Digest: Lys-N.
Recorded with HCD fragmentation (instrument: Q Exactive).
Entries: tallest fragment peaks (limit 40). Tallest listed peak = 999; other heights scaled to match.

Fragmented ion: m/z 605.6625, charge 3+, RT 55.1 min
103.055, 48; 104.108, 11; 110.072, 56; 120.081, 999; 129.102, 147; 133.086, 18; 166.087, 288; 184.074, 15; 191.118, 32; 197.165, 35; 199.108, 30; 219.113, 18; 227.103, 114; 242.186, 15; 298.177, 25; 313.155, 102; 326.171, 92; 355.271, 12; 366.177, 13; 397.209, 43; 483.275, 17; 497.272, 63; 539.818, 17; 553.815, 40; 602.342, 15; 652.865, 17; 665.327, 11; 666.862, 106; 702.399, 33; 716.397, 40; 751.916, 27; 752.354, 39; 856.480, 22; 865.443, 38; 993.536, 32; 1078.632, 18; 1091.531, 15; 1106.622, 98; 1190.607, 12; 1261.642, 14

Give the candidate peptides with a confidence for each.
KILSGELDHLPEVAFF
Match probability: 0.99

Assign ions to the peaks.
120.081: immonium F
166.087: y1
227.103: PE internal
666.862: b12++
313.155: y2
1106.622: b10
326.171: PEV internal
497.272: b9++
110.072: immonium H
397.209: PEVA internal
553.815: b10++
716.397: b13++
191.118: AF-CO internal
993.536: b9
199.108: PE-CO internal
751.916: b14++
856.480: b8
1078.632: a10
219.113: AF internal
242.186: b2
602.342: b11++
366.177: LDH internal
355.271: b3

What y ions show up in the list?
y1 and y2.

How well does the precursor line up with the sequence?
The calculated value is m/z 605.6611, and the resulting error is +2.3 ppm.